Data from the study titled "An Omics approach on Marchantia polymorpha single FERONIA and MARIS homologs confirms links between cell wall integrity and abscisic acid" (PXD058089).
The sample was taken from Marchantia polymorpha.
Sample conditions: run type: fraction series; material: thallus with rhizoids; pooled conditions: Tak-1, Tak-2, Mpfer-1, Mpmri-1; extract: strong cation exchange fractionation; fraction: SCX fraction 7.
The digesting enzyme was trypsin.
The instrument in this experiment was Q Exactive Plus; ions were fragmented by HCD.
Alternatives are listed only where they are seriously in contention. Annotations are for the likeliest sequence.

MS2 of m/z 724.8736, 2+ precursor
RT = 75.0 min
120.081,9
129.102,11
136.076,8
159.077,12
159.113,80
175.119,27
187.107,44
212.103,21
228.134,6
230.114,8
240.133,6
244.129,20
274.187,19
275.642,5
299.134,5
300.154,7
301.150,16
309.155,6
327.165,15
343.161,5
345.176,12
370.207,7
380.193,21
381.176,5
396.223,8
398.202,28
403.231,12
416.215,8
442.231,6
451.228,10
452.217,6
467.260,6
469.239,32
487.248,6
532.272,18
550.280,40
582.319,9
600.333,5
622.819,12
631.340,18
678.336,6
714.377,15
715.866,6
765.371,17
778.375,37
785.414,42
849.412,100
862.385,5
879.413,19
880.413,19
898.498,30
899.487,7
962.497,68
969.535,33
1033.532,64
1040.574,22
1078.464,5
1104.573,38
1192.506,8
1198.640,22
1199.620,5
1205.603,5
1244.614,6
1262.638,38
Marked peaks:
y1+ 175.119
y2+ 274.187
y3+ 403.231
y4+ 532.272
y5+ 631.340
y6+ 778.375
y7+ 849.412
y8+ 962.497
y9+ 1033.532
y10+ 1104.573
y12+ 1262.638
b2+ 187.107
b3+ 244.129
b4+ 345.176
b5+ 416.215
b6+ 487.248
b7+ 600.333
y6-CH4SO+ 714.377
y7-CH4SO+ 785.414
y8-CH4SO+ 898.498
y9-CH4SO+ 969.535
y10-CH4SO+ 1040.574
y12-CH4SO+ 1198.640
y12-H2O++ 622.819
b4-H2O+ 327.165
b5-H2O+ 398.202
b6-H2O+ 469.239
b7-H2O+ 582.319
a2+ 159.113
p-H2O++ 715.866
internal GT 159.077
internal GTA-H2O 212.103
internal GTA 230.114
internal GTAA 301.150
Sequences that fit:
1. SVGTAALAM(ox)VEEVR (0.99)
Modifications: oxidation on M9 | Elemental formula: C60H105N17O22S | Calculated monoisotopic mass: 1447.7341 Da | Cleavages seen: 12 of 13 | Protein match: H(+)-exporting diphosphatase (AXG93_4689s1650, A0A176WKK0) | Protein positions: 595-608 | Species: Marchantia polymorpha | Observed mass: 1447.733 Da | Residues whose order the peaks leave open: S1-V2